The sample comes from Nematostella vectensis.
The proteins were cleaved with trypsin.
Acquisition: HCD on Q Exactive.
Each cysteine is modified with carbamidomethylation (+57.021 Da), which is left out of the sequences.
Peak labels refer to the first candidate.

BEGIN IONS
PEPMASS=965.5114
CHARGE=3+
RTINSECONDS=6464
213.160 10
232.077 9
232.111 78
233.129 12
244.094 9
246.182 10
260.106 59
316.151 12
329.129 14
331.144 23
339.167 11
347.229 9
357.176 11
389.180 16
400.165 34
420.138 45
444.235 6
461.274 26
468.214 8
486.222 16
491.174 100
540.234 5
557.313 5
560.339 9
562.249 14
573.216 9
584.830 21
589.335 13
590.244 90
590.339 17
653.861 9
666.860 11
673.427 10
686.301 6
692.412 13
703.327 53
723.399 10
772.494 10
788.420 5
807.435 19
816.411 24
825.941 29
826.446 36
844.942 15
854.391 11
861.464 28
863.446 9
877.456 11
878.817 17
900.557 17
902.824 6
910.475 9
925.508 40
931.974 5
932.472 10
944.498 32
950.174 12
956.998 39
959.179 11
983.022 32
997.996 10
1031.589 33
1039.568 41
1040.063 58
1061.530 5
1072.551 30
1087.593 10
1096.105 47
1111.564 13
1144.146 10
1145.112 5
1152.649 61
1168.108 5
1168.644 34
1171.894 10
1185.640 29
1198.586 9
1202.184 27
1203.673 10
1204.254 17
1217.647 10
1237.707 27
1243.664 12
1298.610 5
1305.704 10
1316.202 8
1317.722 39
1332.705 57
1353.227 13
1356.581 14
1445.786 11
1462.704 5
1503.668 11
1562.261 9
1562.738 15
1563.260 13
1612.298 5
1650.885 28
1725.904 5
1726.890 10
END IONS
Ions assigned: 246.182 (y2) | 331.144 (internal CAV) | 347.229 (y3) | 461.274 (y4) | 560.339 (y5) | 573.216 (b5-H2O) | 584.830 (y10++) | 673.427 (y6) | 686.301 (b6-H2O) | 772.494 (y7) | 825.941 (y14++) | 826.446 (y14++ 13C) | 861.464 (y15++) | 878.817 (y23+++) | 900.557 (y8) | 925.508 (y16++) | 932.472 (b16++) | 983.022 (y17++) | 997.996 (b17++) | 1031.589 (y9) | 1039.568 (y18++) | 1040.063 (y18++ 13C) | 1087.593 (y19-NH3++) | 1096.105 (y19++) | 1111.564 (b19++) | 1144.146 (y20-NH3++) | 1152.649 (y20++) | 1168.108 (b20++) | 1168.644 (y10) | 1202.184 (y21++) | 1217.647 (b21++) | 1237.707 (y22++) | 1305.704 (y11) | 1317.722 (y23++) | 1353.227 (y24++) | 1650.885 (y14) | 1726.890 (b15)
Possible sequences:
1) (ac)-M(ox)ACAVLLLDKAPTFHHMQVLVNTVK: 65%
2) something else: 35%
Observed mass: 2893.512 Da